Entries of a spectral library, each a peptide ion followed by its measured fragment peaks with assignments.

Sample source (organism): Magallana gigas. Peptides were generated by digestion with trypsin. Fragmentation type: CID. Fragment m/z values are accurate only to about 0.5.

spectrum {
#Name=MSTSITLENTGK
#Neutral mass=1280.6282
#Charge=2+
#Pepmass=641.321
* 187.24	2
* 274.33	2
* 302.18	3 "b3-H2O+"
* 305.32	2 "y3+"
* 371.27	2
* 389.25	4 "b4-H2O+"
* 407.23	2 "b4+"
* 419.34	12 "y4+"
* 433.32	2
* 444.40	4
* 445.36	2
* 466.16	4
* 467.23	2
* 474.29	2
* 484.10	13
* 492.33	3 "a5+"
* 495.30	2
* 498.12	3
* 502.15	18 "b5-H2O+"
* 513.60	3
* 514.57	10
* 520.26	10 "b5+"
* 523.40	55 "y10-H2O++"
* 524.10	6
* 524.96	2
* 533.20	28
* 534.01	20
* 535.21	2
* 548.34	27 "y5+"
* 549.51	2 "y5+ isotope"
* 557.85	2
* 560.52	5
* 567.25	2
* 573.45	3
* 574.51	2
* 575.98	5
* 577.64	2
* 584.75	4
* 585.42	2
* 588.65	2
* 592.07	2
* 603.07	6
* 605.28	3
* 608.87	19
* 609.65	17
* 610.61	3
* 611.72	3
* 614.63	10
* 618.78	3
* 619.70	3
* 621.27	5 "b6+"
* 623.43	100
* 625.33	2
* 626.32	4
* 627.49	4
* 628.63	3
* 629.64	5
* 631.74	21
* 632.52	60 "precursor-H2O++"
* 660.80	2
* 661.54	18 "y6+"
* 680.46	2
* 698.31	5
* 715.52	2
* 716.32	5 "b7-H2O+"
* 731.43	3
* 732.46	6
* 733.67	5
* 734.44	3 "b7+"
* 744.52	5 "y7-H2O+"
* 745.44	4
* 762.43	81 "y7+"
* 763.44	4 "y7+ isotope"
* 784.64	3
* 792.26	3
* 816.43	2
* 827.33	4
* 845.50	3 "b8-H2O+"
* 846.60	6
* 847.56	8
* 848.66	4
* 857.27	2
* 863.36	5
* 874.86	2
* 875.55	15 "y8+"
* 962.55	9 "y9+"
* 977.17	2
* 994.40	3
* 995.50	3
* 1007.62	3
* 1063.57	15 "y10+"
* 1064.59	4 "y10+ isotope"
* 1065.57	12
* 1066.57	11
* 1067.61	3
* 1078.46	2 "b10+"
* 1087.37	2
* 1105.05	2
* 1106.52	2
* 1150.64	4 "y11+"
}
Reliability: near certain

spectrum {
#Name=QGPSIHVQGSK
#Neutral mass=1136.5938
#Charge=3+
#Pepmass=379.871
* 129.07	1
* 168.16	1
* 259.79	2
* 262.37	1
* 266.21	2
* 291.29	2
* 301.79	9 "b6-H2O++"
* 318.35	6
* 328.31	22 "y6++"
* 351.32	4
* 353.28	2 "b4-NH3+"
* 358.05	2
* 362.13	6
* 368.24	35
* 370.41	8 "b4+"
* 371.30	2 "b4+ isotope"
* 373.36	2
* 374.02	100 "precursor-H2O+++"
* 384.83	4 "y7++"
* 415.38	2
* 419.30	6 "y4+"
* 420.14	1 "y4+ isotope"
* 428.41	16 "y8++"
* 443.04	1
* 444.06	1
* 447.31	2
* 448.24	3
* 465.39	4 "b5-H2O+"
* 466.26	2
* 476.91	7 "y9++"
* 478.47	4
* 487.46	5
* 496.32	6
* 497.00	2
* 518.36	8 "y5+"
* 519.43	1 "y5+ isotope"
* 540.30	1
* 558.36	1
* 559.49	1
* 560.98	36
* 602.39	2 "b6-H2O+"
* 627.43	1
}
Reliability: near certain

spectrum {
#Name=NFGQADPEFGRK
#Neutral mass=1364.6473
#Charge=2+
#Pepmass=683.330
* 234.23	2 "a2+"
* 262.20	2 "b2+"
* 319.29	1
* 355.27	2
* 372.24	3
* 373.22	3
* 390.37	1
* 430.27	2
* 447.24	3 "b4+"
* 468.40	2
* 469.39	2
* 484.14	2
* 491.41	2
* 497.05	6
* 501.38	1
* 507.44	7 "y4+"
* 508.56	1 "y4+ isotope"
* 515.59	1
* 518.24	3 "b5+"
* 519.39	2
* 529.25	2
* 544.64	1
* 552.98	9 "y10++"
* 554.43	2
* 571.17	1
* 587.42	2
* 598.23	3
* 599.31	6
* 600.29	2
* 605.35	5 "a6+"
* 606.36	1
* 615.46	3
* 616.33	12 "b6-NH3+"
* 617.38	3 "b6-NH3+ isotope"
* 626.47	4 "y11++"
* 633.29	31 "b6+"
* 634.29	7 "b6+ isotope"
* 650.80	4
* 651.67	2
* 657.30	1
* 661.31	2
* 662.26	1
* 664.70	2
* 665.67	8
* 666.56	3
* 674.12	11 "precursor-H2O++"
* 675.05	19
* 715.55	2
* 716.58	1
* 733.52	100 "y6+"
* 734.46	25 "y6+ isotope"
* 830.55	2
* 831.51	1
* 848.48	6 "y7+"
* 849.52	1 "y7+ isotope"
* 859.27	3 "b8+"
* 860.46	1 "b8+ isotope"
* 895.55	2
* 896.49	2
* 919.50	5 "y8+"
* 920.56	2 "y8+ isotope"
* 992.52	8
* 993.52	3
* 1104.56	3 "y10+"
* 1105.58	2 "y10+ isotope"
* 1219.53	1
}
Reliability: near certain

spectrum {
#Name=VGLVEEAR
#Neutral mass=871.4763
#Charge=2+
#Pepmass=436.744
* 129.08	1
* 155.12	1
* 157.08	4
* 175.17	5 "y1+"
* 185.23	1
* 213.22	4
* 225.23	9
* 246.24	10 "y2+"
* 256.12	2
* 260.32	3
* 270.21	18 "b3+"
* 324.30	1
* 333.47	1
* 341.21	18
* 350.42	18
* 351.44	4
* 358.79	18 "y6++"
* 359.44	4
* 369.21	21 "b4+"
* 375.28	15 "y3+"
* 381.16	1
* 383.33	1
* 388.62	1
* 389.51	1
* 390.36	1
* 394.97	1
* 396.90	7
* 401.36	2
* 402.30	1
* 403.52	2
* 408.00	2
* 409.37	3
* 410.11	1
* 413.72	2
* 415.52	4
* 416.55	2
* 418.41	5
* 419.28	3
* 420.41	2
* 421.85	2
* 422.65	1
* 423.54	2
* 424.30	6
* 425.23	3
* 427.47	100 "precursor-H2O++"
* 428.57	3
* 430.35	3
* 452.20	1
* 453.51	4
* 458.42	1
* 470.25	1
* 480.34	3 "b5-H2O+"
* 482.85	1
* 483.48	1
* 487.66	3
* 488.28	2
* 495.04	2
* 496.13	1
* 497.44	1
* 498.35	4 "b5+"
* 502.32	1
* 504.32	94 "y4+"
* 505.26	2 "y4+ isotope"
* 512.21	1
* 514.67	1
* 516.63	5
* 529.96	2
* 531.36	1
* 536.54	1
* 542.22	2
* 547.54	2
* 559.61	16
* 560.63	3
* 562.12	2
* 576.10	1
* 583.15	1
* 585.59	1
* 590.41	3
* 594.48	2
* 595.42	1
* 603.38	69 "y5+"
* 607.50	1
* 608.36	2
* 609.38	2 "b6-H2O+"
* 612.35	3
* 613.18	1
* 616.39	4
* 627.38	3 "b6+"
* 660.43	3
* 698.44	2
* 716.46	19 "y6+"
* 717.53	3 "y6+ isotope"
* 718.53	1
* 725.28	3
* 726.36	1
* 773.51	18 "y7+"
}
Reliability: near certain